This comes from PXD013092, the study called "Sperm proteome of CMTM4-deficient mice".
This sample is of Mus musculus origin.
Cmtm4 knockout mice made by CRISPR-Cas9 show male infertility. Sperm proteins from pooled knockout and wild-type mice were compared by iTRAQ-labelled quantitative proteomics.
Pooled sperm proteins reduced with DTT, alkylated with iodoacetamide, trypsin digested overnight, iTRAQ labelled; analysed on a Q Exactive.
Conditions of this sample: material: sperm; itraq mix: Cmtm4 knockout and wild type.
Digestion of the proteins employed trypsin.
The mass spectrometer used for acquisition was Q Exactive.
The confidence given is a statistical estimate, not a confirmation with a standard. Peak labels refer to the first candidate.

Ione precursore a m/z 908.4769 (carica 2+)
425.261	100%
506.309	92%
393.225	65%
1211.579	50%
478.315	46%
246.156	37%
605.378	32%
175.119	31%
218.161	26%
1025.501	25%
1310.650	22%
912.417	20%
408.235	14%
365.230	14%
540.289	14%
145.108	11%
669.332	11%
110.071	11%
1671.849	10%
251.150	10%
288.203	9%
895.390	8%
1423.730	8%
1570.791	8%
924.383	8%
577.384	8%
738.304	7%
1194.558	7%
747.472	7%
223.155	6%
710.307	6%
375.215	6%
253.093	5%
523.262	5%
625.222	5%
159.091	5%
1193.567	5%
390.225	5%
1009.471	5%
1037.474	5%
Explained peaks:
| m/z | ion |
|---|---|
| 175.119 | y1+ |
| 288.203 | y2+ |
| 425.261 | y3+ |
| 540.289 | y4+ |
| 669.332 | y5+ |
| 912.417 | y7+ |
| 1025.501 | y8+ |
| 1211.579 | y9+ |
| 1310.650 | y10+ |
| 1423.730 | y11+ |
| 1570.791 | y12+ |
| 246.156 | b1+ |
| 393.225 | b2+ |
| 506.309 | b3+ |
| 605.378 | b4+ |
| 408.235 | y3-NH3+ |
| 523.262 | y4-NH3+ |
| 895.390 | y7-NH3+ |
| 1193.567 | y9-H2O+ |
| 1194.558 | y9-NH3+ |
| 375.215 | b2-H2O+ |
| 218.161 | a1+ |
| 365.230 | a2+ |
| 478.315 | a3+ |
| 577.384 | a4+ |
| 223.155 | int(HL-CO) |
| 251.150 | int(HL) |
| 253.093 | int(DH) |
| 110.071 | H immonium |
| 159.091 | W immonium |
| 145.108 | whole tag |
Proposed peptide: (itraq4)-TFLVWINEEDHLR (confident, 99%)
Mods: an iTRAQ 4-plex tag on the N-terminus | Intensity explained: 93% | Bonds covered: 11 of 12 | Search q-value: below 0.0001 | Taxon: Mus musculus